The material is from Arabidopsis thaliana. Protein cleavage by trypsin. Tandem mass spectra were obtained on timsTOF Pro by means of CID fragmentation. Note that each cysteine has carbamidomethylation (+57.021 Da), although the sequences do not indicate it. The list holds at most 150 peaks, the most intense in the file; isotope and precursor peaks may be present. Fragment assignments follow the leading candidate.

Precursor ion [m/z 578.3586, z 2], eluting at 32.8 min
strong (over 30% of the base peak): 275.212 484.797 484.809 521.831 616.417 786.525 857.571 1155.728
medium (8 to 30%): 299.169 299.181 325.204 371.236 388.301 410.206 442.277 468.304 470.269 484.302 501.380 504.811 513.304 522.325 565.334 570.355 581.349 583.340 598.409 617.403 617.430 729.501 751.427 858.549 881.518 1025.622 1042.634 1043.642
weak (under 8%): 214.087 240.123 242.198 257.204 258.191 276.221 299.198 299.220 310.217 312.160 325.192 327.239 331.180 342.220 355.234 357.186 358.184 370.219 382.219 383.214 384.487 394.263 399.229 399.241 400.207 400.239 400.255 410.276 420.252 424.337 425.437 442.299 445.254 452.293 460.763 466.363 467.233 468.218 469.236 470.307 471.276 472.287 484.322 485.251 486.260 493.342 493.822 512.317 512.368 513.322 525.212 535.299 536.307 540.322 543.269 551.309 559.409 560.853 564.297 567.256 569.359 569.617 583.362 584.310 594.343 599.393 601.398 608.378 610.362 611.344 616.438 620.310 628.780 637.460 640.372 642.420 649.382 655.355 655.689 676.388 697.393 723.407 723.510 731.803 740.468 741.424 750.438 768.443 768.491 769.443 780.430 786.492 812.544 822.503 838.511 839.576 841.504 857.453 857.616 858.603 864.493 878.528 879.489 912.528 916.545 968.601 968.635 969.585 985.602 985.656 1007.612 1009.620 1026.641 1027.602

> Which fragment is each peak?
mz,ion
275.21,y2
299.17,b3
370.22,b4
388.30,y3
399.23,int(GIDL)
410.21,b5-NH3
484.30,y9-H2O 2+
484.80,y9-NH3 2+
501.38,y4
513.30,y10-NH3 2+
521.83,y10 2+
540.32,b6
569.36,precursor-H2O 2+
598.41,y5-H2O
599.39,y5-NH3
616.42,y5
655.36,b7
729.50,y6
768.44,b8
768.49,y7-H2O
786.53,y7
864.49,b9-NH3
881.52,b9
968.60,y9-NH3
985.60,y9
1009.62,b10
1025.62,y10-NH3
1042.63,y10
1043.64,y10 isotope
1155.73,precursor

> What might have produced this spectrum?
LGQAGIDLLKK [secure]

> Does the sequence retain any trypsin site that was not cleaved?
1, C-terminal to K10.

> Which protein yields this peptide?
D-3-phosphoglycerate dehydrogenase 3, chloroplastic (PGDH3, Q9LT69), residues 55 to 65 (shared; other genes: 2).

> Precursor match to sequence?
The calculated m/z is 578.3584, so the error is +0.3 ppm.

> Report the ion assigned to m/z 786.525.
m/z 786.525 corresponds to y7, i.e. the last 7 residues (GIDLLKK), charge 1+.